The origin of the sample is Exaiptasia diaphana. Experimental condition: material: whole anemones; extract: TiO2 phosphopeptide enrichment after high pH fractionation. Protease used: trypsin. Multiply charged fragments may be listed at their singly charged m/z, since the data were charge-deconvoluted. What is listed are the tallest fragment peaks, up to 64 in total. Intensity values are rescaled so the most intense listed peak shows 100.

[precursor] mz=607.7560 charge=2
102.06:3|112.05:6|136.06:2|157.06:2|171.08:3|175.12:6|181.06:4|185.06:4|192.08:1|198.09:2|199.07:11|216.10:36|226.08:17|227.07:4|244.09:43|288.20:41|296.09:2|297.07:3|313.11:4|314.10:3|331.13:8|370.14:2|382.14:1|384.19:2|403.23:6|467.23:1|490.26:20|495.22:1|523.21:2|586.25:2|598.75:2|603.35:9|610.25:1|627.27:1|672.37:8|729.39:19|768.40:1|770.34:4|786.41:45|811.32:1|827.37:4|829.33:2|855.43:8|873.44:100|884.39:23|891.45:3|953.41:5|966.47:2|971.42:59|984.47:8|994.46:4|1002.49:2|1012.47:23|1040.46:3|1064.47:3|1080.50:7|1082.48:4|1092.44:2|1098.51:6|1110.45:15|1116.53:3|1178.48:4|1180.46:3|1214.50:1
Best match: NESGGS(ph)LSDIR, probability 99%
Modifications: phosphorylation on S6 | Elemental formula: C44H76N15O23P | Explained intensity: 76% | Bond coverage: 9 of 10 | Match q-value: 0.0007 | Source protein: ENTH domain-containing protein (A0A913X6F6) | Position in protein: 170-180 | Measured neutral mass: 1213.497 Da
Assignments:
102.06  imm. E
175.12  y1
216.10  a2
226.08  b2-18
227.07  b2-17
244.09  b2
288.20  y2
313.11  b3-18
314.10  b3-17
331.13  b3
370.14  b4-18
403.23  y3
490.26  y4
598.75  prec-18(2+)
603.35  y5
627.27  b7-98
672.37  y6-98
729.39  y7-98
770.34  y6
786.41  y8-98
827.37  y7
829.33  b9-98
873.44  y9-98
884.39  y8
953.41  y9-18
971.42  y9
1002.49  y10-98
1214.50  prec